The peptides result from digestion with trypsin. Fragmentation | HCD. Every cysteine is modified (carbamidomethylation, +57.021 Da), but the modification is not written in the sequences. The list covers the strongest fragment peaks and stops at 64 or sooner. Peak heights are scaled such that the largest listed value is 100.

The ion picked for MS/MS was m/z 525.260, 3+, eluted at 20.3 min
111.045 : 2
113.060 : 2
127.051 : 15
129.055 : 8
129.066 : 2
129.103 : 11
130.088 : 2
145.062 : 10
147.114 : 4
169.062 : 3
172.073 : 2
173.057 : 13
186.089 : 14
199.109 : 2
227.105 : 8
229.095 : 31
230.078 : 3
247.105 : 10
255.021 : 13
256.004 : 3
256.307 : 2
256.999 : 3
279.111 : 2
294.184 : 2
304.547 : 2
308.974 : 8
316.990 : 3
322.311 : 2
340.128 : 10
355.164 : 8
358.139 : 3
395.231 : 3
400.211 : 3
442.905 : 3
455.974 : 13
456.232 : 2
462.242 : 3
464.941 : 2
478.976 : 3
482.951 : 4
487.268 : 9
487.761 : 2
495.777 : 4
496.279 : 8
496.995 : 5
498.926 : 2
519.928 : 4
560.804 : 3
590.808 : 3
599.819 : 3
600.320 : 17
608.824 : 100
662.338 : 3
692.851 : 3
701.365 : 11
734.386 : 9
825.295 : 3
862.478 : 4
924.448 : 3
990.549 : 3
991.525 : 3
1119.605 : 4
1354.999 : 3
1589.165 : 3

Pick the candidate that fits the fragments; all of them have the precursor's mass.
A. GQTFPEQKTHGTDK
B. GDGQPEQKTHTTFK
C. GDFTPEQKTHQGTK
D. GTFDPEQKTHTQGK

B, that is, GDGQPEQKTHTTFK.

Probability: 90%
Ion assignments:
| m/z | ion |
|---|---|
| 129.103 | y1-H2O |
| 130.088 | y1-NH3 |
| 145.062 | a2 |
| 147.114 | y1 |
| 173.057 | b2 |
| 186.089 | int(GQ) |
| 199.109 | int(PE-CO) |
| 227.105 | int(PE) |
| 230.078 | b3 |
| 294.184 | y2 |
| 340.128 | b4-H2O |
| 355.164 | int(QPE) |
| 358.139 | b4 |
| 395.231 | y3 |
| 487.268 | y8-NH3++ |
| 495.777 | y8++ |
| 496.279 | y4 |
| 599.819 | y10-H2O++ |
| 608.824 | y10++ |
| 692.851 | y12-NH3++ |
| 701.365 | y12++ |
| 734.386 | y6 |
| 862.478 | y7 |
| 990.549 | y8 |